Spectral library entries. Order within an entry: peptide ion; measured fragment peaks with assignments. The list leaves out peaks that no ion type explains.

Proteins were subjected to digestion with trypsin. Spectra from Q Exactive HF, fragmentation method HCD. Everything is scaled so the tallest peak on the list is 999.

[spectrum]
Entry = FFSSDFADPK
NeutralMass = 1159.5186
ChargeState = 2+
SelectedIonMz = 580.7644
|| ProductMz || Intensity || ion ||
|| 1013.449 || 29 || y9 ||
|| 866.384 || 148 || y8 ||
|| 779.351 || 38 || y7 ||
|| 692.323 || 19 || y6 ||
|| 577.298 || 19 || y5 ||
|| 449.165 || 14 || DFAD internal ||
|| 437.165 || 27 || FSSD internal ||
|| 430.228 || 22 || y4 ||
|| 359.191 || 24 || y3 ||
|| 341.179 || 11 || y3-H2O ||
|| 334.138 || 25 || DFA internal ||
|| 295.143 || 52 || b2 ||
|| 290.097 || 35 || SSD internal ||
|| 272.087 || 23 || SSD-H2O internal ||
|| 267.148 || 346 || a2 ||
|| 263.102 || 34 || DF internal ||
|| 244.164 || 508 || y2 ||
|| 235.106 || 52 || FS internal ||
|| 226.154 || 66 || y2-H2O ||
|| 207.112 || 17 || FS-CO internal ||
|| 147.112 || 108 || y1 ||
|| 130.086 || 46 || y1-NH3 ||
|| 129.102 || 116 || y1-H2O ||
|| 120.080 || 999 || F immonium ||
Chance of being right: 0.99

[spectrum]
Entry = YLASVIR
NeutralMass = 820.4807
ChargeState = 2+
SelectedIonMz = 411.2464
|| ProductMz || Intensity || ion ||
|| 658.423 || 192 || y6 ||
|| 545.339 || 836 || y5 ||
|| 528.315 || 25 || y5-NH3 ||
|| 527.329 || 32 || y5-H2O ||
|| 474.302 || 152 || y4 ||
|| 457.276 || 10 || y4-NH3 ||
|| 387.270 || 25 || y3 ||
|| 370.243 || 13 || y3-NH3 ||
|| 348.190 || 11 || b3 ||
|| 288.202 || 35 || y2 ||
|| 277.154 || 80 || b2 ||
|| 271.175 || 67 || y2-NH3 ||
|| 258.144 || 12 || ASV internal ||
|| 249.159 || 498 || a2 ||
|| 240.133 || 59 || ASV-H2O internal ||
|| 185.128 || 13 || LA internal ||
|| 175.118 || 157 || y1 ||
|| 158.092 || 17 || y1-NH3 ||
|| 157.133 || 18 || LA-CO internal ||
|| 136.075 || 999 || Y immonium ||
Chance of being right: 0.99

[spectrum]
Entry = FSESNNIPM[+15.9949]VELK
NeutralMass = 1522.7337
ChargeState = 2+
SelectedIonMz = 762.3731
|| ProductMz || Intensity || ion ||
|| 1160.594 || 93 || y10 ||
|| 1097.594 || 55 || y10-CH4SO+i ||
|| 1096.598 || 42 || y10-CH4SO ||
|| 959.521 || 92 || y8 ||
|| 895.521 || 52 || y8-CH4SO ||
|| 845.476 || 102 || y7 ||
|| 792.355 || 47 || b7 ||
|| 781.483 || 69 || y7-CH4SO ||
|| 775.327 || 41 || b7-NH3 ||
|| 732.394 || 999 || y6 ||
|| 679.266 || 50 || b6 ||
|| 668.396 || 517 || y6-CH4SO ||
|| 662.241 || 87 || b6-NH3 ||
|| 586.289 || 100 || PM[+15.9949]VEL internal ||
|| 488.306 || 85 || y4 ||
|| 473.205 || 139 || PM[+15.9949]VE internal ||
|| 433.172 || 43 || b4-H2O ||
|| 429.208 || 34 || SNNI internal ||
|| 389.238 || 80 || y3 ||
|| 371.228 || 65 || y3-H2O ||
|| 364.149 || 47 || b3 ||
|| 346.139 || 105 || b3-H2O ||
|| 344.163 || 70 || PM[+15.9949]V internal ||
|| 304.113 || 48 || SES internal ||
|| 260.196 || 96 || y2 ||
|| 245.095 || 79 || PM[+15.9949] internal ||
|| 235.107 || 136 || b2 ||
|| 217.096 || 168 || b2-H2O ||
|| 217.081 || 65 || SE internal ||
|| 207.112 || 176 || a2 ||
|| 202.082 || 72 || SN internal ||
|| 199.071 || 61 || SE-H2O internal ||
|| 147.113 || 100 || y1 ||
|| 130.086 || 51 || y1-NH3 ||
|| 129.102 || 56 || y1-H2O ||
|| 120.081 || 450 || F immonium ||
|| 102.055 || 95 || E immonium ||
Chance of being right: 0.99

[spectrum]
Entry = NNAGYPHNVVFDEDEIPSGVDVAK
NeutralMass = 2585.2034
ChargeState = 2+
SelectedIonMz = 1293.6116
|| ProductMz || Intensity || ion ||
|| 1814.789 || 85 || b16 ||
|| 1701.707 || 73 || b15 ||
|| 1619.771 || 75 || y15 ||
|| 1572.662 || 38 || b14 ||
|| 1520.704 || 110 || y14 ||
|| 1457.640 || 28 || b13 ||
|| 1373.634 || 61 || y13 ||
|| 1328.594 || 71 || b12 ||
|| 1285.094 || 72 || prec-NH3^2 ||
|| 1258.608 || 84 || y12 ||
|| 1213.569 || 57 || b11 ||
|| 1129.568 || 61 || y11 ||
|| 1066.500 || 157 || b10 ||
|| 1049.476 || 49 || b10-NH3 ||
|| 1033.999 || 210 || y19^2 ||
|| 1025.494 || 34 || y19-NH3^2 ||
|| 1014.542 || 88 || y10 ||
|| 985.474 || 31 || y18^2 ||
|| 967.433 || 187 || b9 ||
|| 950.406 || 45 || b9-NH3 ||
|| 939.437 || 48 || a9 ||
|| 885.499 || 95 || y9 ||
|| 868.364 || 107 || b8 ||
|| 851.349 || 57 || b15^2 ||
|| 772.416 || 999 || y8 ||
|| 754.405 || 70 || y8-H2O ||
|| 754.323 || 85 || b7 ||
|| 694.364 || 35 || PHNVVF internal ||
|| 675.364 || 55 || y7 ||
|| 588.332 || 97 || y6 ||
|| 555.274 || 104 || PSGVDV internal ||
|| 547.296 || 90 || PHNVV internal ||
|| 531.311 || 38 || y5 ||
|| 520.213 || 46 || b5 ||
|| 503.186 || 35 || b5-NH3 ||
|| 492.217 || 62 || a5 ||
|| 456.206 || 315 || PSGVD internal ||
|| 448.228 || 99 || PHNV internal ||
|| 432.243 || 176 || y4 ||
|| 357.150 || 146 || b4 ||
|| 349.160 || 70 || PHN internal ||
|| 341.180 || 66 || PSGV internal ||
|| 340.123 || 55 || b4-NH3 ||
|| 317.216 || 134 || y3 ||
|| 313.185 || 51 || NVV internal ||
|| 300.129 || 71 || b3 ||
|| 242.112 || 31 || PSG internal ||
|| 235.118 || 129 || PH internal ||
|| 229.092 || 89 || b2 ||
|| 218.149 || 120 || y2 ||
|| 207.123 || 39 || PH-CO internal ||
|| 147.112 || 68 || y1 ||
|| 130.086 || 33 || y1-NH3 ||
|| 129.102 || 58 || y1-H2O ||
Chance of being right: 0.99

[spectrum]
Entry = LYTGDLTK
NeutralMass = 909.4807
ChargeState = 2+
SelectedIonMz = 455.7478
|| ProductMz || Intensity || ion ||
|| 797.403 || 249 || y7 ||
|| 779.393 || 129 || y7-H2O ||
|| 634.340 || 677 || y6 ||
|| 616.330 || 44 || y6-H2O ||
|| 550.250 || 12 || b5 ||
|| 533.294 || 115 || y5 ||
|| 532.240 || 23 || b5-H2O ||
|| 522.255 || 18 || a5 ||
|| 476.270 || 32 || y4 ||
|| 446.743 || 21 || prec-H2O^2 ||
|| 437.166 || 35 || YTGD internal ||
|| 390.199 || 24 || y7-H2O^2 ||
|| 387.187 || 53 || TGDL internal ||
|| 361.244 || 114 || y3 ||
|| 286.139 || 14 || GDL internal ||
|| 277.154 || 72 || b2 ||
|| 274.103 || 187 || TGD internal ||
|| 265.118 || 32 || YT internal ||
|| 249.159 || 595 || a2 ||
|| 248.160 || 222 || y2 ||
|| 237.123 || 22 || YT-CO internal ||
|| 230.150 || 44 || y2-H2O ||
|| 215.139 || 22 || LT internal ||
|| 159.076 || 14 || TG internal ||
|| 147.113 || 72 || y1 ||
|| 136.076 || 999 || Y immonium ||
|| 130.086 || 51 || y1-NH3 ||
|| 129.102 || 77 || y1-H2O ||
Chance of being right: 0.99